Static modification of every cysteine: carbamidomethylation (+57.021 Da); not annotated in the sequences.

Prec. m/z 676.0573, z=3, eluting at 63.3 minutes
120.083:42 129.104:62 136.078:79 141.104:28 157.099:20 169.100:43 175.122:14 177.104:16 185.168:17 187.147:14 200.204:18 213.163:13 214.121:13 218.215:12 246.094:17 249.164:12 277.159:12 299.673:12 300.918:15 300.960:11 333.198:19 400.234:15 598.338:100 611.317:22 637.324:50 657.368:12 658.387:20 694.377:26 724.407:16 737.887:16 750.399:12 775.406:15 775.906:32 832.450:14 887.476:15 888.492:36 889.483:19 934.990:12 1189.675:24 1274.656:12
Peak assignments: 888.49 [y7+]; 1189.68 [y10+ +STI]; 169.10 [b2+ +PA]; 611.32 [b7+]; 724.41 [b8+ +L]; 129.10 [y1-H2O+]; 141.10 [a2+]; 136.08 [Y immonium]
Interpretation: PAVGTANLLSTIYNHLTLK
Estimated confidence: 0.85
PTMs: none | Molecular formula: C92H152N24O27 | Monoisotopic mass: 2025.1259 Da | Precursor mass error: +11.9 ppm | Protein match: Class I SAM-dependent methyltransferase (RAK27_16390, A0AAW9JX71) | Precursor neutral mass: 2025.150 Da | Termini: one end was not made by the enzyme | Residues whose order the peaks leave open: P1-A2, V3-N7, S10-I12, Y13-K19

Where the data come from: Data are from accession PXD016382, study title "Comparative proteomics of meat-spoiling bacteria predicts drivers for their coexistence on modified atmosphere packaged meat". The sample: material: bacterial cells; medium: meat simulation medium; time: exponential growth phase. Proteolytic enzyme: trypsin. MS2 spectra: HCD, acquired on Q Exactive HF-X.